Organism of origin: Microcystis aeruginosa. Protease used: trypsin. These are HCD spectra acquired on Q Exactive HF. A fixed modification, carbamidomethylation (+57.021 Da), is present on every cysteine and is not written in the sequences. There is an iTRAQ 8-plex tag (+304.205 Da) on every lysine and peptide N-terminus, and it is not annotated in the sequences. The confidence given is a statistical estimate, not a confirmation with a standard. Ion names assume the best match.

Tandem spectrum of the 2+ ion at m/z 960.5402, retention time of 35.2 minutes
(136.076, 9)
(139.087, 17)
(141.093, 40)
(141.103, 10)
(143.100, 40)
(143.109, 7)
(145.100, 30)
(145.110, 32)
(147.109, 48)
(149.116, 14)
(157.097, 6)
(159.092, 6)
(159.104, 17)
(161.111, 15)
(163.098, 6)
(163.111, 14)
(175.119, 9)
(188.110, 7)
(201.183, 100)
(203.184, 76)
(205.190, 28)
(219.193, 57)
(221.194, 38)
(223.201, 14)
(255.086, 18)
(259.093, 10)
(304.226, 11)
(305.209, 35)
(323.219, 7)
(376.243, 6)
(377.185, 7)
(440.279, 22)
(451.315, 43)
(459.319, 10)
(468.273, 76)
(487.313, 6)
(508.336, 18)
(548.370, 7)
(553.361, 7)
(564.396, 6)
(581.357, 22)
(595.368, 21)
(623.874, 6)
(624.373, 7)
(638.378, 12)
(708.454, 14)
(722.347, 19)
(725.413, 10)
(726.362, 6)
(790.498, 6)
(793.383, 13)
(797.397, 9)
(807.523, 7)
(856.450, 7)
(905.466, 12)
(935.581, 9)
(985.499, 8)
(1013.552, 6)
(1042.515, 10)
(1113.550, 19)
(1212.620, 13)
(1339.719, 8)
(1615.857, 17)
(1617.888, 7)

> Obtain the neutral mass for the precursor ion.
1919.066 Da, i.e. (m/z − 1.00728) × 2.

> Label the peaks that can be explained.
136.076 imm. Y; 305.209 whole tag; 440.279 a1; 451.315 y1; 468.273 b1; 508.336 y2; 553.361 a2; 581.357 b2; 595.368 y3; 638.378 b3; 708.454 y4; 725.413 b4; 790.498 y5-NH3; 807.523 y5; 856.450 b5; 935.581 y7; 985.499 b6; 1042.515 b7; 1113.550 b8; 1212.620 b9; 1339.719 y11

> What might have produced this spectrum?
YLGSMEGAVLSGK
Match confidence: very high
Also possible: -

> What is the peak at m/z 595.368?
Identity of m/z 595.368: y3 - the last 3 residues (SGK), charge 1+.

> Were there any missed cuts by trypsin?
No missed sites.

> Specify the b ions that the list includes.
b1, b2, b3, b4, b5, b6, b7, b8 and b9.